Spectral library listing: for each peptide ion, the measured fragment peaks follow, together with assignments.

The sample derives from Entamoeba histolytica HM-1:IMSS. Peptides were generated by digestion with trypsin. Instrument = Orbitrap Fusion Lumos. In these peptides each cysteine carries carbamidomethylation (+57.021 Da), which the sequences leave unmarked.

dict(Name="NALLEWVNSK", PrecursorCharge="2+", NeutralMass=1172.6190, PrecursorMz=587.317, mz=[129.102,130.065,130.086,136.076,141.066,147.113,157.133,158.092,159.091,166.086,169.061,173.128,175.119,183.149,185.128,185.165,186.087,187.108,187.144,190.053,193.097,197.129,199.181,201.124,215.139,221.092,227.175,228.135,234.145,237.124,240.134,243.134,244.093,244.213,254.150,258.161,260.197,271.177,281.161,282.145,286.156,290.114,299.171,300.203,308.124,316.130,331.161,348.188,356.217,362.222,415.197,429.213,430.227,447.257,528.282,633.335,744.364,762.377,830.459,858.435,870.438,875.461,988.545,1069.567], rel_int=[34,5,12,36,20,27,17,100,17,4,4,15,11,6,6,5,81,4,6,6,5,5,15,16,10,5,11,6,15,4,16,12,4,34,5,6,5,11,10,14,6,8,78,16,7,7,14,53,6,4,5,13,4,32,7,48,15,65,10,7,6,78,40,10], label=["y1-H2O","","y1-NH3","","","y1","internal AL-CO","a2","imm(W)","","b2-NH3","","","","internal AL","","b2","","","","","","internal LL-CO","","internal LE-CO","","internal LL","","y2","","","internal LE","","","","internal WV-CO","","a3","b3-H2O","b3-NH3","internal WV","","b3","","","internal EW","y3-NH3","y3","internal LLE","","internal EWV","internal LEW","y4-NH3","y4","internal LEWV","y5","y6-H2O","y6","","y7-NH3","","y7","y8",""])
Estimated probability: 0.99

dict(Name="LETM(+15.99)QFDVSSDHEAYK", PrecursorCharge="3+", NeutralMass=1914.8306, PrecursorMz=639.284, mz=[150.055,151.063,157.097,165.069,167.081,175.119,185.092,185.165,187.108,197.129,212.103,214.053,215.139,243.134,244.213,249.091,263.103,276.102,300.204,310.176,313.151,324.161,326.171,342.112,344.181,360.122,377.149,381.212,391.161,425.191,468.707,473.205,510.257,518.241,538.194,540.203,556.199,575.753,617.276,617.770,627.233,647.313,649.287,704.315,704.808,713.316,713.392,730.347,762.346,770.294,786.835,790.301,837.359,849.373,859.385,881.366,918.389,936.405,988.405,1035.472,1150.499,1297.569,1408.598,1425.629], rel_int=[10,8,10,10,7,7,16,14,11,10,7,22,100,55,20,28,10,13,9,17,10,9,8,9,8,7,24,17,12,10,28,8,16,15,7,7,15,12,9,8,15,32,16,17,29,8,8,9,16,7,8,13,10,36,7,8,7,87,7,33,41,36,14,11], label=["","","","","","","","","internal VS","","","","a2","b2","","internal TM(+15.99)","internal FD","internal M(+15.99)Q","","y2","","y5^2+","b3-H2O","","b3","","internal TM(+15.99)Q","y3","internal QFD","y7^2+","y8^2+","b4-H2O","y4","y9^2+","internal M(+15.99)QFD","","","y10^2+","","","","y5","y11^2+","y12-H2O^2+","y12-NH3^2+","y12^2+","","","y6","","y13^2+","","y14^2+","y7","","b7","y8-H2O","y8","","y9","y10","y11","y12-NH3","y12"])
Estimated probability: 0.99

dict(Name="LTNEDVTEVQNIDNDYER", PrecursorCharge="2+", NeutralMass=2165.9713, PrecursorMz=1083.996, mz=[174.160,175.119,187.072,201.088,207.113,215.139,216.098,226.082,235.108,244.093,311.172,316.114,329.181,345.141,350.134,359.120,376.183,387.151,415.183,458.226,460.168,467.225,523.259,550.215,555.241,556.227,559.234,573.252,582.250,655.294,672.317,696.295,753.361,811.321,868.380,884.397,902.414,924.407,1021.419,1038.447,1079.465,1080.465,1081.468,1148.495,1149.483,1166.506,1265.574,1281.541,1283.544,1368.570,1369.576,1377.601,1394.619,1478.643,1495.665,1499.625,1515.643,1516.644,1517.645,1594.735,1615.717,1616.714,1709.757,1838.804], rel_int=[26,16,6,10,6,5,11,6,7,18,7,12,8,9,18,25,6,8,7,11,17,24,7,11,9,6,10,23,6,7,13,38,11,47,7,7,8,19,6,48,8,18,20,10,31,67,58,6,6,10,20,7,44,12,100,9,13,20,22,21,6,9,26,6], label=["","y1","","","","b2","internal TN","internal NE-H2O","","internal NE","b3-H2O","","b3","internal TNE","","internal NED","","","","b4","internal TNED","y3","","","b5-H2O","b5-NH3","","b5","y4","b6-NH3","b6","y5","","y6","","b8-H2O","b8","y7","y8-NH3","y8","","","","y9-H2O","y9-NH3","y9","y10","","","","","y11-NH3","y11","y12-NH3","y12","","","","","y13","","","y14","y15"])
Estimated probability: 0.99

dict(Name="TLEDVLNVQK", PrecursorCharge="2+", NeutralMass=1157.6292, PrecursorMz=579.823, mz=[129.102,130.086,136.076,142.123,143.118,147.113,169.133,173.128,175.119,185.165,187.109,187.144,193.097,197.129,201.124,213.087,214.119,215.139,221.093,221.145,228.134,240.135,243.134,244.213,245.077,257.161,258.145,275.172,284.124,286.153,300.203,303.177,327.202,329.149,344.146,344.181,358.159,374.240,402.246,439.218,442.231,457.230,459.208,471.257,488.283,541.299,549.314,571.271,572.291,601.367,652.328,660.345,670.339,678.358,678.832,700.434,713.849,763.383,791.440,815.462,841.419,926.494,944.503,1057.590], rel_int=[6,3,6,2,4,7,2,2,4,1,2,100,5,2,2,2,2,28,2,2,4,2,5,16,2,3,6,6,2,1,12,2,3,3,3,2,2,5,2,2,2,1,2,2,11,2,9,3,3,11,2,2,4,13,2,7,3,1,10,15,2,4,34,2], label=["y1-H2O","y1-NH3","","","","y1","","","","","","a2","","b2-H2O","","","internal NV","b2","","","internal LN","","internal LE","","internal ED","y2-H2O","y2-NH3","y2","","","","","internal VLN","","internal EDV","b3","internal LED","y3","","","internal DVLN","internal LEDV","b4","y4-NH3","y4","","","","","y5","","","","","","y6","","","","y7","","y8-H2O","y8","y9"])
Estimated probability: 0.99